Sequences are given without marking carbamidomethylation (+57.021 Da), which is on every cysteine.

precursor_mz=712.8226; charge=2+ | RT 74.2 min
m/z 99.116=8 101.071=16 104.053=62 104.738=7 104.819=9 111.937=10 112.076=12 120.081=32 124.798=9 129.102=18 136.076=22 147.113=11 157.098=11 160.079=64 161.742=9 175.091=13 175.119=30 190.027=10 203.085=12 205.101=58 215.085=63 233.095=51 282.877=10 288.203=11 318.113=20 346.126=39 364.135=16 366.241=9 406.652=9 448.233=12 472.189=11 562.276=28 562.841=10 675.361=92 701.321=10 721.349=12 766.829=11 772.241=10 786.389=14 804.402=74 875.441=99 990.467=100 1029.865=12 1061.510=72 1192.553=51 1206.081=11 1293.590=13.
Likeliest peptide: MTMADAELNCIR (99%)
Mods: only the fixed ones
Formula: C56H97N17O20S3
Precursor mass error: +3.4 ppm
Cleavages seen: 11 of 11
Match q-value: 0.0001
Order taken from the database: none
Assignments: y1 175.12, y2 288.20, y3 448.23, y4 562.28, y5 675.36, y6 804.40, y7 875.44, y8 990.47, y9 1061.51, y10 1192.55, y11 1293.59, b2 233.10, b3 364.14, y6-H2O 786.39, b2-H2O 215.09, b3-H2O 346.13, a2 205.10, int. MA-CO 175.09, int. MA 203.09, int. MAD 318.11, M immonium 104.05

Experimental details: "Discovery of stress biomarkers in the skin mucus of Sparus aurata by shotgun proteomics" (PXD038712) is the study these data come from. Organism(s): Sparus aurata. The sample: material: skin mucus; treatment: hypoxia. Proteolysis: trypsin. Tandem mass spectra were obtained on Q Exactive.